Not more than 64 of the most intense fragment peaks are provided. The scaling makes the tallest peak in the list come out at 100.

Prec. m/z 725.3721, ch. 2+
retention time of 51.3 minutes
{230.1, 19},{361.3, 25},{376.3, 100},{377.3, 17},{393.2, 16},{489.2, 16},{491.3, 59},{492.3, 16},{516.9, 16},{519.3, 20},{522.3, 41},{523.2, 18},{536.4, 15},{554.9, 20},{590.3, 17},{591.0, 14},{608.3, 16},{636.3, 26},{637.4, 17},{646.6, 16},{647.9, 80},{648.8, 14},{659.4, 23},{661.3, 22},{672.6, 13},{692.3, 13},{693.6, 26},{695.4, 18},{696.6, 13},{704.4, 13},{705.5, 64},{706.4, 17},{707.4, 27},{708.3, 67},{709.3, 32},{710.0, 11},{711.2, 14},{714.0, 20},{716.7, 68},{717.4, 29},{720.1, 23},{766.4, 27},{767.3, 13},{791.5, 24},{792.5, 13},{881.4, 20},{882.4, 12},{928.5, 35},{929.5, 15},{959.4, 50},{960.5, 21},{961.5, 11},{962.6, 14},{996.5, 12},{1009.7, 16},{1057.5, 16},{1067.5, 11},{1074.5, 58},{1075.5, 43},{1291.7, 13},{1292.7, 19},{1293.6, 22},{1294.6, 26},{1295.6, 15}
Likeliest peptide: [+229.1629]-YEHANDDK[+229.1629] (confidence 99%)
Elemental formula: C57[13C]8H98N14[15N]2O21
Monoisotopic mass: 1448.7302 Da
Intensity explained: 39%
Backbone bonds with an ion: 5 of 7
Organism: Homo sapiens
Marked peaks:
{230.1, 19} ?,{361.3, 25} ?,{376.3, 100} y1,{377.3, 17} y1+i,{393.2, 16} b1,{489.2, 16} ?,{491.3, 59} y2,{492.3, 16} y2+i,{516.9, 16} ?,{519.3, 20} ?,{522.3, 41} b2,{523.2, 18} b2+i,{536.4, 15} ?,{554.9, 20} ?,{590.3, 17} ?,{591.0, 14} ?,{608.3, 16} ?,{636.3, 26} ?,{637.4, 17} ?,{646.6, 16} ?,{647.9, 80} ?,{648.8, 14} ?,{659.4, 23} b3,{661.3, 22} ?,{672.6, 13} ?,{692.3, 13} ?,{693.6, 26} ?,{695.4, 18} ?,{696.6, 13} ?,{704.4, 13} ?,{705.5, 64} ?,{706.4, 17} ?,{707.4, 27} ?,{708.3, 67} ?,{709.3, 32} ?,{710.0, 11} ?,{711.2, 14} ?,{714.0, 20} ?,{716.7, 68} p-H2O(2+),{717.4, 29} ?,{720.1, 23} ?,{766.4, 27} ?,{767.3, 13} ?,{791.5, 24} y5,{792.5, 13} y5+i,{881.4, 20} ?,{882.4, 12} ?,{928.5, 35} y6,{929.5, 15} y6+i,{959.4, 50} b6,{960.5, 21} b6+i,{961.5, 11} ?,{962.6, 14} ?,{996.5, 12} ?,{1009.7, 16} ?,{1057.5, 16} y7,{1067.5, 11} ?,{1074.5, 58} b7,{1075.5, 43} b7+i,{1291.7, 13} ?,{1292.7, 19} ?,{1293.6, 22} ?,{1294.6, 26} ?,{1295.6, 15} ?

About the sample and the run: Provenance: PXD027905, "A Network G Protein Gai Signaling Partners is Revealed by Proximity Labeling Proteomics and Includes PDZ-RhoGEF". Taxonomy: Homo sapiens. Peptides were generated by digestion with trypsin. Precursors were fragmented using CID; instrument: Orbitrap Fusion. Fragment m/z values are accurate only to about 0.5.